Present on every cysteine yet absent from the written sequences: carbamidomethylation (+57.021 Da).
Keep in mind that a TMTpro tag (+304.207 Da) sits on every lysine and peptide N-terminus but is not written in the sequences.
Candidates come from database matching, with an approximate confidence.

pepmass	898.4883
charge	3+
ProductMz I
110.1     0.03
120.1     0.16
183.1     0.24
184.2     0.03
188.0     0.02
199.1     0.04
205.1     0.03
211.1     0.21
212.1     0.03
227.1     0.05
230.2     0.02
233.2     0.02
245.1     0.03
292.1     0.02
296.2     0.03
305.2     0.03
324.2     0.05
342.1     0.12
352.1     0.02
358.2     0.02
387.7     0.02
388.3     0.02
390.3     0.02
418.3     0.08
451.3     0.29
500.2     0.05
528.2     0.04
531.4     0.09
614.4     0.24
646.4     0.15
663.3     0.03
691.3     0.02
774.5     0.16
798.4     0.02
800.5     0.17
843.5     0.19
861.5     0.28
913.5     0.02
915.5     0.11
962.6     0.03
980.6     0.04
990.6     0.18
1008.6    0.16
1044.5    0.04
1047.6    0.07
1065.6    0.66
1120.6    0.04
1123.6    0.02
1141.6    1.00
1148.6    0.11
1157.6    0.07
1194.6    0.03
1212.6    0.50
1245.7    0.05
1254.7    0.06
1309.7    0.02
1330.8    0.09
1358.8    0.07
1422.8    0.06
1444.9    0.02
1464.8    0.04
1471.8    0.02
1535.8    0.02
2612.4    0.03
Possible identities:
1) CCGSNLVTLESHVPTGLLK - 0.45
2) ILENGVNVTVSQMTSVINGRTR isolated at M+1 - 0.05
The evidence is split between these peptides.
Fragment ions (top candidate): 110.1 -> imm(H), 342.1 -> b3²⁺, 418.3 -> y5²⁺, 451.3 -> y1, 500.2 -> y11³⁺, 646.4 -> b9-H2O²⁺, 800.5 -> y12²⁺, 915.5 -> y6-NH3, 980.6 -> b15²⁺, 1065.6 -> b17²⁺, 1309.7 -> b9

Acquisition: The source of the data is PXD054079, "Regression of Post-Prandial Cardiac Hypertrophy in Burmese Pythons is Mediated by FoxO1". The sample analysed here came from Python bivittatus. The sample: material: heart ventricle tissue; mixed: pooled feeding timepoints (TMT multiplex). Cleaved with trypsin. Analysis was carried out on Q Exactive HF-X. MS2 resolution: low (0.5 m/z tolerance).